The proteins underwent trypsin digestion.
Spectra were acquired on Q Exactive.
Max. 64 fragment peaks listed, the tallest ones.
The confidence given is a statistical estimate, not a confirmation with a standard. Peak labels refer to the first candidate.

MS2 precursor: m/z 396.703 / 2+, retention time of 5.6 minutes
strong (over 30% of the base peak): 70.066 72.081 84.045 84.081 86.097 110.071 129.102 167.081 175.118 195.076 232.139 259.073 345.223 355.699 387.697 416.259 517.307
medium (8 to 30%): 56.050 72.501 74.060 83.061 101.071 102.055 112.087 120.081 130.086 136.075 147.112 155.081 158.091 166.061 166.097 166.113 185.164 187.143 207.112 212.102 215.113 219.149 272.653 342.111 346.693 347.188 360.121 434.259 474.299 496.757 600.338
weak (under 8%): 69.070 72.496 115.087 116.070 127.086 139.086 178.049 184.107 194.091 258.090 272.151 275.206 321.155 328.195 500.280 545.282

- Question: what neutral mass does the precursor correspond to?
  791.391 Da. Working: subtract the proton mass 1.00728 from the m/z, then multiply by 2.

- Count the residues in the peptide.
  7 residues.

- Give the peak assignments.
  86.10: L/I immonium
517.31: y5
175.12: y1
345.22: y3
416.26: y4
232.14: y2
387.70: precursor-H2O^2+
84.05: Q-NH3 immonium
259.07: b2-NH3
101.07: a1
74.06: T immonium
158.09: y1-NH3
360.12: b3-NH3
112.09: R-NH3 immonium
215.11: y2-NH3
212.10: b2-CH4SO
328.20: y3-NH3
258.09: b2-H2O
500.28: y5-NH3

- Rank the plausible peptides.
  #1 QM(ox)TALGR, 99%

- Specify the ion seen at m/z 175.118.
  It is y1 at m/z 175.118: the last residue (R), charge 1+.

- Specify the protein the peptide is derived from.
  Cobalt-precorrin-8X methylmutase (cbiC, A0A0K2GAX8), residues 6 to 12.

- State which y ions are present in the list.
  y1, y2, y3, y4 and y5.